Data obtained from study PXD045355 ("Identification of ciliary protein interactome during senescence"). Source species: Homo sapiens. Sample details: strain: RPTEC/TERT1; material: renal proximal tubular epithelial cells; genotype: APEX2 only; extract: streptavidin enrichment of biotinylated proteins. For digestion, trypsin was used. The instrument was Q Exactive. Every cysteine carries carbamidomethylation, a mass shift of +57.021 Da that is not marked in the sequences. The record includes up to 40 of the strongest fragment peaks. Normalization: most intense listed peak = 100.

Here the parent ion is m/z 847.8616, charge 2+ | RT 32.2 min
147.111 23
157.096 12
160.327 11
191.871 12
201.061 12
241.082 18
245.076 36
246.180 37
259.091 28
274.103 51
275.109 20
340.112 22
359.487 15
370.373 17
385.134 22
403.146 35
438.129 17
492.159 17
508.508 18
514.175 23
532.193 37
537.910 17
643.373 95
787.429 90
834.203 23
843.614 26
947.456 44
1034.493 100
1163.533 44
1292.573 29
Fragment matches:
ion	m/z
y1 +K	147.11
y2 +V	246.18
y6	643.37
y8 +GS	787.43
y9 +C	947.46
y10 +S	1034.49
y11 +E	1163.53
y12 +E	1292.57
b3 +TGD	274.10
b4 +E	403.15
b5 +E	532.19
b4-H2O	385.13
b5-H2O	514.18
internal-EE-H2O	241.08
internal-DE	245.08
internal-EE	259.09
Peptide: TGDEEESCGSPNSVVK (secure, 99%)
Cleavages seen: 9 of 15; Source protein: Coiled-coil domain-containing protein R3HCC1L (R3HCC1L, Q7Z5L2); Residues: 33-48; Organism: Homo sapiens; Measured neutral mass: 1693.709 Da